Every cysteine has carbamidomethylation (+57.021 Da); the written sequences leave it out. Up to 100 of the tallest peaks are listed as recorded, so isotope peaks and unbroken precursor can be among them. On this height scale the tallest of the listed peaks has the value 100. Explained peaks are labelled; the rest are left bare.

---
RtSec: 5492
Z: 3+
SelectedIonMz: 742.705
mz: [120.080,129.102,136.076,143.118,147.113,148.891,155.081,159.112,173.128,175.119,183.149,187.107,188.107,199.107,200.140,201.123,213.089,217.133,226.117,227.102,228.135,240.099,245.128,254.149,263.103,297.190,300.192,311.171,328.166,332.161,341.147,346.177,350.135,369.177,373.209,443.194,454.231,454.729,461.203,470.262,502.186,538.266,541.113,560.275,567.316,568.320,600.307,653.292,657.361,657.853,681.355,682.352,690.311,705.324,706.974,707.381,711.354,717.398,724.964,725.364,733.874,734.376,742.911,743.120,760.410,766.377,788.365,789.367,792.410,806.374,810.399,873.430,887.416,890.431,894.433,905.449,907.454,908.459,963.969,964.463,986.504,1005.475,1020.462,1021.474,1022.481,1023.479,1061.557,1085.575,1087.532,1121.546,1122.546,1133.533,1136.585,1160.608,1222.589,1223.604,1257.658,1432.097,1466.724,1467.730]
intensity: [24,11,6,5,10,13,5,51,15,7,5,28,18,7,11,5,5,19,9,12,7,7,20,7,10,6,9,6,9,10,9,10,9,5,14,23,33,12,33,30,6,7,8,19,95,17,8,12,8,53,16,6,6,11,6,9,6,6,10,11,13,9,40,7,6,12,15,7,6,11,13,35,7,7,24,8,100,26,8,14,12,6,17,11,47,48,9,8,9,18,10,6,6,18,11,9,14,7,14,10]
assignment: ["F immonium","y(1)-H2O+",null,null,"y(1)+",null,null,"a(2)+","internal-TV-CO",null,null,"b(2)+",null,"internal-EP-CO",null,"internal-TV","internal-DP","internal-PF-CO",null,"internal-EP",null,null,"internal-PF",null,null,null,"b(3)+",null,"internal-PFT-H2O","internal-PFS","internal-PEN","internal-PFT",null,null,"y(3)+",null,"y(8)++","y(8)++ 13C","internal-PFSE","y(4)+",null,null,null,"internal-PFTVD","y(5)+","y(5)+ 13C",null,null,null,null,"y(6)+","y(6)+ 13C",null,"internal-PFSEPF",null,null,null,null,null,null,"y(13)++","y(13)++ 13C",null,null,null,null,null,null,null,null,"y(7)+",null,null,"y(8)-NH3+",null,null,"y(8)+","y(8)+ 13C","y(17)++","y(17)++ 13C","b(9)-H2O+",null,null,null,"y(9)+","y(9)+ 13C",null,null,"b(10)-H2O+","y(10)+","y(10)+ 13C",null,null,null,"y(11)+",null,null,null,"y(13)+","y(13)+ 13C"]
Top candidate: SVIPFSEPFTVDPENPPPEK (confidence 0.99)
Mods: none
Calculated mass: 2225.0892 Da
Explained intensity: 60%
Backbone bonds with an ion: 13 of 19
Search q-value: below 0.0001

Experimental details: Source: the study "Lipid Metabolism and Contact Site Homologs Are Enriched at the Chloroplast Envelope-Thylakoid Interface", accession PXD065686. The sample is from Lathyrus oleraceus. The sample: material: chloroplast membrane fraction; extract: sucrose gradient membrane fraction, in-gel tryptic digest. The digestion used trypsin. Instrument = Orbitrap Eclipse.